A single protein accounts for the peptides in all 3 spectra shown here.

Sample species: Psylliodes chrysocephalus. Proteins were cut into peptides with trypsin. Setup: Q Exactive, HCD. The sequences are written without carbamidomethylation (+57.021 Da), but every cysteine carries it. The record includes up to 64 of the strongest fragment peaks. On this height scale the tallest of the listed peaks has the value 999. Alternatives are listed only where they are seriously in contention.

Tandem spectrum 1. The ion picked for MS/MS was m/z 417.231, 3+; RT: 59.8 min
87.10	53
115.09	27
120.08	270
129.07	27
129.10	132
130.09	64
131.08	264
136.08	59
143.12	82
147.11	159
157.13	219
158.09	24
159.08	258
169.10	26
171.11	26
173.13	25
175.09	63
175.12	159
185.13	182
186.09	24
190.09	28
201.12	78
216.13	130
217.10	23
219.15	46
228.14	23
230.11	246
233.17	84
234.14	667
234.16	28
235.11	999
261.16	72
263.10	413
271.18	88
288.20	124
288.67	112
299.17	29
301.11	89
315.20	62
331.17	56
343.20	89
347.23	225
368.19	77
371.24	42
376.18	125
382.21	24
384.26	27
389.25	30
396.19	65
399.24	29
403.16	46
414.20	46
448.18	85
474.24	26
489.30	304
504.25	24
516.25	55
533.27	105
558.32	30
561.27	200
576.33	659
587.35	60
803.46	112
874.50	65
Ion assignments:
147.11,y1 +K
234.14,y2 +S
347.23,y3 +I
489.30,y5 +AA
576.33,y6 +S
288.67,y6(2+)
803.46,y9 +GGI
874.50,y10 +A
263.10,b2 +DF
376.18,b3 +L
504.25,b5 +AG
561.27,b6 +G
129.10,y1-H2O
130.09,y1-NH3
216.13,y2-H2O
201.12,y4-NH3(2+)
558.32,y6-H2O
235.11,a2
533.27,a6
129.07,internal AG
131.08,internal SA-CO
143.12,internal GI-CO
157.13,internal LA-CO
159.08,internal SA
171.11,internal GI
185.13,internal LA
186.09,internal AGG
228.14,internal GGI
230.11,internal SAA
233.17,internal FL-CO
261.16,internal FL
299.17,internal LAGG
343.20,internal ISAA
120.08,Imm-F
Top hit: DFLAGGISAAISK, 99%

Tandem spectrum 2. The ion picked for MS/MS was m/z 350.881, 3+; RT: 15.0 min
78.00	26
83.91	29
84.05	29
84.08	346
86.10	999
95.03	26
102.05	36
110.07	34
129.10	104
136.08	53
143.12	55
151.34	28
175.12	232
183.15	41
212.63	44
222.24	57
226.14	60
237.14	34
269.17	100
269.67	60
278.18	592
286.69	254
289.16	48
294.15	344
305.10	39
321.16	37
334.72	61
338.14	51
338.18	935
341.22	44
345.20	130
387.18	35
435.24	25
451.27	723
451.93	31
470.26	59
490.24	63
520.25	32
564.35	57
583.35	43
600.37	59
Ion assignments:
175.12,y1 +R
338.18,y2 +Y
451.27,y3 +I
226.14,y3(2+)
564.35,y4 +I
129.10,b2(2+) +KK
600.37,b5 +TEI
321.16,y2-NH3
341.22,b3-NH3
470.26,b4-NH3
583.35,b5-NH3
345.20,precursor-NH3(3+)
84.05,Imm-E-H2O
84.08,Imm-K-NH3
86.10,Imm-L/I
102.05,Imm-E
136.08,Imm-Y
Top hit: KKTEIIYR, 98%

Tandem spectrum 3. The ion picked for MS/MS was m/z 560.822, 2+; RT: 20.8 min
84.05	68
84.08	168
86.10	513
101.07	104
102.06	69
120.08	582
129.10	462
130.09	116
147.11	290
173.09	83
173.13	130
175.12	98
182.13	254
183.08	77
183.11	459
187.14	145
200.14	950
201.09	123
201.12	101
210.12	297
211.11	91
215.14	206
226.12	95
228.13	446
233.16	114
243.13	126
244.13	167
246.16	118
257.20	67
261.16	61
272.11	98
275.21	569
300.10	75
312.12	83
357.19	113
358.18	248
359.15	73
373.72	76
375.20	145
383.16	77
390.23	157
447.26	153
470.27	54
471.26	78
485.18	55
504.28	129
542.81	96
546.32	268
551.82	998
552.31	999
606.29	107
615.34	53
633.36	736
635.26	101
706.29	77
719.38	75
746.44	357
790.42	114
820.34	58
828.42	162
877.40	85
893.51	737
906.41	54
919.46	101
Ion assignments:
147.11,y1 +K
275.21,y2 +K
390.23,y3 +D
546.32,y5 +GV
633.36,y6 +S
746.44,y7 +L
373.72,y7(2+)
893.51,y8 +F
447.26,y8(2+)
228.13,b2 +QV
375.20,b3 +F
129.10,y1-H2O
130.09,y1-NH3
257.20,y2-H2O
210.12,b2-H2O
211.11,b2-NH3
357.19,b3-H2O
358.18,b3-NH3
470.27,b4-H2O
471.26,b4-NH3
828.42,b8-H2O
101.07,a1
200.14,a2
551.82,precursor-H2O(2+)
552.31,precursor-NH3(2+)
173.13,internal LS-CO
183.11,internal LS-H2O
201.12,internal LS
233.16,internal FL-CO
244.13,internal DK
261.16,internal FL
84.05,Imm-Q-NH3
84.08,Imm-K-NH3
86.10,Imm-L/I
120.08,Imm-F
Top hit: QVFLSGVDKK, 99%

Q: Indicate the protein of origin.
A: ADP/ATP translocase (PSYICH_LOCUS1589, A0A9P0G7R3).

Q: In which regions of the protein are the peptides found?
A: DFLAGGISAAISK (12-24), QVFLSGVDKK (98-107), KKTEIIYR (246-253).

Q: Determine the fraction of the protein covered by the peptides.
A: covered=31; length=300 residues; coverage=10%